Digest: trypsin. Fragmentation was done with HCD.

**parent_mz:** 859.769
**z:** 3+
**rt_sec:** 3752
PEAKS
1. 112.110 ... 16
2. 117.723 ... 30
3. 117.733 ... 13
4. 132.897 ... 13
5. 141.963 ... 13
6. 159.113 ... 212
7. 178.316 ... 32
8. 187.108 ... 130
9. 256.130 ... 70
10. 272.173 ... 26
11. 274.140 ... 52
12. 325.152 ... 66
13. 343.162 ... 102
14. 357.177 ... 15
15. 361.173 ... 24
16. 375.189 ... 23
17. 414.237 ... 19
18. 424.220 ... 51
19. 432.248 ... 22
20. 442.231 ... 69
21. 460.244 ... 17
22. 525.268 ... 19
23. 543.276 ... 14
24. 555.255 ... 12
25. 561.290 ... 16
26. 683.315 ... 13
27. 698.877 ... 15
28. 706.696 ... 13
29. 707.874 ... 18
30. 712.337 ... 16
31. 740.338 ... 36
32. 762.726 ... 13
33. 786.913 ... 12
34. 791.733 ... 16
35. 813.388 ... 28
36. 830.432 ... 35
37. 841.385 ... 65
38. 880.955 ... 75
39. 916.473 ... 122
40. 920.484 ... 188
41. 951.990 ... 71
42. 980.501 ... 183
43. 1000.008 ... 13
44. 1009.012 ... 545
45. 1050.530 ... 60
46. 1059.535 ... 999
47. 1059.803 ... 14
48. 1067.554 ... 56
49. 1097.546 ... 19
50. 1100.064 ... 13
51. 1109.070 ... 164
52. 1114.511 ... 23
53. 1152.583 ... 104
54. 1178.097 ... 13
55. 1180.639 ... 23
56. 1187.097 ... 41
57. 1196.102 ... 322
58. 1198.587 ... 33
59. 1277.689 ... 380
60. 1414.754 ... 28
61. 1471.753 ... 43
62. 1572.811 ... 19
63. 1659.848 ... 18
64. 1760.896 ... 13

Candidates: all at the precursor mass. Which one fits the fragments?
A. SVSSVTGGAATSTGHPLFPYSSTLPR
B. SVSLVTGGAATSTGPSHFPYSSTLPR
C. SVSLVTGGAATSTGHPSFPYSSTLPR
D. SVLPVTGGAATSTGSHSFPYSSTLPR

A.

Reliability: 99%
Interpreted peaks:
a2	159.11
b2	187.11
b3-H2O	256.13
y2	272.17
b3	274.14
b4-H2O	343.16
b4	361.17
int(SSVT)	375.19
a5	432.25
b5-H2O	442.23
b5	460.24
b6-H2O	543.28
b6	561.29
y12-H2O^2+	698.88
y12^2+	707.87
y14^2+	786.91
y15^2+	830.43
y16^2+	880.96
y17^2+	916.47
y8	920.48
y18^2+	951.99
y19^2+	980.50
y20-H2O^2+	1000.01
y20^2+	1009.01
y9-NH3	1050.53
y21^2+	1059.54
y9	1067.55
y22-H2O^2+	1100.06
y22^2+	1109.07
y23^2+	1152.58
y10	1180.64
y24-H2O^2+	1187.10
y24^2+	1196.10
y11	1277.69
y12	1414.75
y14	1572.81
y15	1659.85
y16	1760.90